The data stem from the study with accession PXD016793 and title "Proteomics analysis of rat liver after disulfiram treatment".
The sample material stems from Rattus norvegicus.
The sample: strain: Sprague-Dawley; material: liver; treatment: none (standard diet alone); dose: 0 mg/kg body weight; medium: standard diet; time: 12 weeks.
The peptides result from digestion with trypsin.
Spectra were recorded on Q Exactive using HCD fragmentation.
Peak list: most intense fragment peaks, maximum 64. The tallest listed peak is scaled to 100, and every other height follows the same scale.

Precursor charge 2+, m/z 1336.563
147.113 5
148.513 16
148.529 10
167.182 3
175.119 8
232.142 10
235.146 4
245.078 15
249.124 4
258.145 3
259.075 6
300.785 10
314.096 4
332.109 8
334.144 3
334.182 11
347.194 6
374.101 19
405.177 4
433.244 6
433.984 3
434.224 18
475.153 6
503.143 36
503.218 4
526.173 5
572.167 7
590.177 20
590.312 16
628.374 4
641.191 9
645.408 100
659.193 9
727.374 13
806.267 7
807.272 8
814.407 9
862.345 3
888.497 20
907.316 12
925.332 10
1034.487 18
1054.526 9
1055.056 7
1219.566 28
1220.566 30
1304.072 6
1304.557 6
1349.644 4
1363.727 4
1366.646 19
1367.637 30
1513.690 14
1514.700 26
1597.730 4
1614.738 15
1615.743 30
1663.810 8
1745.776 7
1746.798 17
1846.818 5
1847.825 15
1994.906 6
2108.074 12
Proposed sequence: QMDESSFTMTFFGQ[+0.9840]GYSHGVSAEK, probability 0.85
Mods: deamidation on Q14
Elemental formula: C116H166N28O41S2
Calculated monoisotopic mass: 2671.1207 Da
Cleavages seen: 14 of 23
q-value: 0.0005
Protein match: Saccharopine dehydrogenase-like oxidoreductase (Sccpdh, Q6AY30)
Precursor neutral mass: 2671.111 Da
Residues the ladder does not order: Q1-S6, G13-Q14, G15-Y16, G19-V20, A22-E23
Marked peaks: 147.113 y1, 258.145 y2-H2O, 332.109 internal DES, 334.144 internal TMT, 347.194 y3, 434.224 y4, 590.312 y6, 727.374 y7, 814.407 y8, 1034.487 y10, 1220.566 y12, 1367.637 y13, 1514.700 y14, 1597.730 y15-H2O, 1615.743 y15, 1746.798 y16, 1847.825 y17, 1994.906 y18